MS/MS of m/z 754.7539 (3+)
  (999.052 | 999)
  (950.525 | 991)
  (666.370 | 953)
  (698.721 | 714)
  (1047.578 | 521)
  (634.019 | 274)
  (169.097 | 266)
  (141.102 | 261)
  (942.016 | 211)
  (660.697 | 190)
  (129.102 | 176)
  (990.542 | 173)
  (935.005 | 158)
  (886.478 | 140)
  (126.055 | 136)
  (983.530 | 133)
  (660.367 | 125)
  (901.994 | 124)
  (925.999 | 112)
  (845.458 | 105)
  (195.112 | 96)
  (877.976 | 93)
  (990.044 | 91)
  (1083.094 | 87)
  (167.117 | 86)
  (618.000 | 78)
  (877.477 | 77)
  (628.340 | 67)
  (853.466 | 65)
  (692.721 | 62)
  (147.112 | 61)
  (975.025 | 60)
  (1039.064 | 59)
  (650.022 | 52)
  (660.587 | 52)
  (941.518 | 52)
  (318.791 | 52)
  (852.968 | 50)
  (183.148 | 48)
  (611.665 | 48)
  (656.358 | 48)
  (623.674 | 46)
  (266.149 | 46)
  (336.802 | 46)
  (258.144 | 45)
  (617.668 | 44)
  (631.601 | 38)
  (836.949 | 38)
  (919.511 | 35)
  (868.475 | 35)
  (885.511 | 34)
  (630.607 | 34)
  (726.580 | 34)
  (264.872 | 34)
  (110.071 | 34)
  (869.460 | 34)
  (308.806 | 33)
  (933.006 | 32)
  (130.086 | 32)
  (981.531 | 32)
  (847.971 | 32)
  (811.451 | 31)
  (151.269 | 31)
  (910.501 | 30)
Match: PAPPPISGGGYRARPAKAAATQK, probable
Matched intensity: 72%
Backbone bonds with an ion: 9 of 22
Protein's organism: Homo sapiens
Observed mass: 2261.240 Da
Assigned peaks: 129.10: y1-H2O, 130.09: y1-NH3, 141.10: a2, 147.11: y1, 167.12: internal-PP-CO, 169.10: b2, 195.11: internal-PP, 258.14: y2-NH3, 266.15: b3, 660.37: b7, 666.37: y20 3+, 698.72: y21 3+, 836.95: y17-NH3 2+, 845.46: y17 2+, 885.51: y9, 901.99: y18 2+, 935.01: b20-H2O 2+, 941.52: y19-H2O 2+, 942.02: y19-NH3 2+, 950.53: y19 2+, 990.04: y20-H2O 2+, 990.54: y20-NH3 2+, 999.05: y20 2+, 1039.06: y21-NH3 2+, 1047.58: y21 2+, 1083.09: y22 2+

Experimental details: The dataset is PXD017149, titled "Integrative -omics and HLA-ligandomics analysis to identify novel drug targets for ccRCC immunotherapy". Sample species: Homo sapiens. The sample: material: tumor tissue; clinical group: clear cell renal cell carcinoma; extract: HLA class II peptides (Tü39 and L243 immunoprecipitation). The experiment did not involve protease digestion of the sample. Mass spectrometer: LTQ Orbitrap. Fragmentation method: HCD.